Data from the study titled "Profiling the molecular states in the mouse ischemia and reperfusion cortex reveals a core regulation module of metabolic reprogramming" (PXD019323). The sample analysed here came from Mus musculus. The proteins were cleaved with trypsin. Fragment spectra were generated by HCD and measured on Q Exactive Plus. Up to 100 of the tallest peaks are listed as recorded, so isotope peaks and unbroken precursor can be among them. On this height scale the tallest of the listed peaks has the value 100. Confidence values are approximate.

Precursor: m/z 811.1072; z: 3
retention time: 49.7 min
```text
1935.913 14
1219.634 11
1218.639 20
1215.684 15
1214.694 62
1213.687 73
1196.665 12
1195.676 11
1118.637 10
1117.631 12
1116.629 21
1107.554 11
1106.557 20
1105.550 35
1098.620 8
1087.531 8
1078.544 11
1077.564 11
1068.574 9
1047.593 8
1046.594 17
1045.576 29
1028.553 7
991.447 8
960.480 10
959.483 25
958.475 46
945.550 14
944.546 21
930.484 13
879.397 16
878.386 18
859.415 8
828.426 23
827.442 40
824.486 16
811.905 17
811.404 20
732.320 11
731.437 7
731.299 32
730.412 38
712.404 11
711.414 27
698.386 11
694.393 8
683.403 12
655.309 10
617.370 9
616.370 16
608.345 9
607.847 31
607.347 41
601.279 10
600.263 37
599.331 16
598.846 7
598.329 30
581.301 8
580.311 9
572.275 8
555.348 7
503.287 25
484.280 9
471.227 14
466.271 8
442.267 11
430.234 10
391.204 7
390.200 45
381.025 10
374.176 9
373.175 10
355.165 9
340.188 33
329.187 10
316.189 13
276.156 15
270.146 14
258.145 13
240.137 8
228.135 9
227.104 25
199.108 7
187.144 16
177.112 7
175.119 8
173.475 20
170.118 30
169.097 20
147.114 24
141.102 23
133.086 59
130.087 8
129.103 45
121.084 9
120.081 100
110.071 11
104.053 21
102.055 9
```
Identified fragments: Imm-E (102.055) | Imm-M (104.053) | Imm-F (120.081) | Imm-F isotope (121.084) | y1-H2O (129.103) | y1-NH3 (130.087) | internal PA-CO (141.102) | y1 (147.114) | internal PA (169.097) | internal PE-CO (199.108) | internal PE (227.104) | internal NL (228.135) | y2-H2O (258.145) | internal PAT (270.146) | y2 (276.156) | internal TK[hydroxyisobutyryl] (316.189) | internal PEL (340.188) | y3-NH3 (373.175) | internal ELM (374.176) | y3 (390.200) | y3 isotope (391.204) | internal TK[hydroxyisobutyryl]N (430.234) | internal K[hydroxyisobutyryl]NL (442.267) | b8-NH3++ (471.227) | internal PATK[hydroxyisobutyryl] (484.280) | y4 (503.287) | y10++ (607.347) | y10++ isotope (607.847) | y10++ 2nd isotope (608.345) | y5 (616.370) | y5 isotope (617.370) | b6 (698.386) | y6-H2O (712.404) | y6 (730.412) | b7 (827.442) | a8 (930.484) | y7 (944.546) | y7 isotope (945.550) | b8 (958.475) | b8 isotope (959.483) | b8 2nd isotope (960.480) | b9-H2O (1087.531) | y9-H2O (1098.620) | b9 (1105.550) | b9 isotope (1106.557) | b9 2nd isotope (1107.554) | y9 (1116.629) | y9 isotope (1117.631) | y9 2nd isotope (1118.637) | y10-H2O (1195.676) | y10-NH3 (1196.665) | y10 (1213.687) | y10 isotope (1214.694) | b10 (1218.639) | b10 isotope (1219.634)
Putative peptide: KVPELMEMFLPATK[hydroxyisobutyryl]NLLNEK (probable, 90%)
PTMs: hydroxyisobutyrylation on K14
Elemental formula: C110H183N25O32S2
Calculated monoisotopic mass: 2430.2902 Da
Explained intensity: 63%
Bond coverage: 13 of 19
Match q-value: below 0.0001
Source protein: AP-1 complex subunit gamma-1 (Ap1g1, P22892)
Protein's organism: Mus musculus